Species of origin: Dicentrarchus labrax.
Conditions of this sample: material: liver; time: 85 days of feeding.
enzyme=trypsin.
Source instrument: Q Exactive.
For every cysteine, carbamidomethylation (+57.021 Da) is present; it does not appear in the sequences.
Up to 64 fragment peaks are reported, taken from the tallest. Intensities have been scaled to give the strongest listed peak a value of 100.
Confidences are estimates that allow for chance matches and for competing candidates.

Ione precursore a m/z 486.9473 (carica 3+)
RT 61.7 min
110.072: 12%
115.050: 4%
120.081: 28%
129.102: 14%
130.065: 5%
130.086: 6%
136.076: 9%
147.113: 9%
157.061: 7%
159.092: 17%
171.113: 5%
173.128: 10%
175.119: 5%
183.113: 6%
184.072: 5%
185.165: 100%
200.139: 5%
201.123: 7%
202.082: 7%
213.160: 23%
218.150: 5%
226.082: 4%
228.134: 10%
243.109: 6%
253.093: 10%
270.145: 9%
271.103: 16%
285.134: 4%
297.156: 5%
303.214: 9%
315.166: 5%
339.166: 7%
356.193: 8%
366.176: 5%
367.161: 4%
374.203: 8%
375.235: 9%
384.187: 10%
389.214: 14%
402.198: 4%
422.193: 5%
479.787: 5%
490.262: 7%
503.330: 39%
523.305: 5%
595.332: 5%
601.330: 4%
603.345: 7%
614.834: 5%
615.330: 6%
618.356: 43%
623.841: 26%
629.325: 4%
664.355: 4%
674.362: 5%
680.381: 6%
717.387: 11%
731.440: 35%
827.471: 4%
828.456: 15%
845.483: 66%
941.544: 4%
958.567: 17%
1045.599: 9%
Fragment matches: 147.113 is y1; 303.214 is y2; 503.330 is y4; 618.356 is y5; 731.440 is y6; 845.483 is y7; 958.567 is y8; 479.787 is y8++; 1045.599 is y9; 523.305 is y9++; 595.332 is y11++; 623.841 is y12++; 680.381 is y13++; 213.160 is b2; 129.102 is y1-H2O; 130.086 is y1-NH3; 200.139 is y3-NH3++; 601.330 is y5-NH3; 827.471 is y7-H2O; 828.456 is y7-NH3; 941.544 is y8-NH3; 614.834 is y12-H2O++; 615.330 is y12-NH3++; 185.165 is a2; 115.050 is int. GG; 171.113 is int. LG; 173.128 is int. SL-CO; 183.113 is int. SL-H2O; 184.072 is int. GGS-H2O; 201.123 is int. SL; 202.082 is int. GGS; 228.134 is int. LN; 297.156 is int. SLN-H2O; 315.166 is int. SLN; 402.198 is int. SSLN
Matches:
* VLGGSSLNLDSIRK (confidence 99%)
Molecular formula: C62H111N19O21 | Precursor mass error: -0.1 ppm | From protein: Thioredoxin reductase 1, cytoplasmic (LOC127358961, A0A8P4K6V0) | Position in protein: 64-77 | Species: Dicentrarchus labrax | Order taken from the database: G4-S5, S11-I12